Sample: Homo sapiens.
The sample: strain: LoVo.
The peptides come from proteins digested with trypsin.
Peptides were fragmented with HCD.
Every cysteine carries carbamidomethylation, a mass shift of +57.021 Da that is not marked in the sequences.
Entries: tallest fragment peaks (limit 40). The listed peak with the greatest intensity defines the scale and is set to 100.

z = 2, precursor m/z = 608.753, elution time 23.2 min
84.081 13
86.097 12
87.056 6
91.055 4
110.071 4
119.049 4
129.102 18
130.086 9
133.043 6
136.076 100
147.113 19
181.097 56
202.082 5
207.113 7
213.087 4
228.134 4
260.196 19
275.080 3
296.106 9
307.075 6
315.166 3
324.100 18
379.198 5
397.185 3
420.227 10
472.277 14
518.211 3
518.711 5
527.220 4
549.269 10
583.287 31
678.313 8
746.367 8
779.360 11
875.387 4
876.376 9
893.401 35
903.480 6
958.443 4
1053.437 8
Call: YCNTEECLK, very high
Calculated mass: 1215.4900 Da
Backbone bonds with an ion: 8 of 8
From protein: AT-rich interactive domain-containing protein 4B (ARID4B, Q4LE39)
Position in protein: 827-835
Species: Homo sapiens
Observed mass: 1215.491 Da
Residues the ladder does not order: none
Peaks accounted for: 147.113 is y1, 260.196 is y2, 420.227 is y3, 549.269 is y4, 678.313 is y5, 779.360 is y6, 893.401 is y7, 1053.437 is y8, 527.220 is y8++, 324.100 is b2, 129.102 is y1-H2O, 130.086 is y1-NH3, 875.387 is y7-H2O, 876.376 is y7-NH3, 518.211 is y8-H2O++, 518.711 is y8-NH3++, 296.106 is a2, 275.080 is int. CN, 84.081 is K-NH3 immonium, 86.097 is L/I immonium, 87.056 is N immonium, 133.043 is C(cam) immonium, 136.076 is Y immonium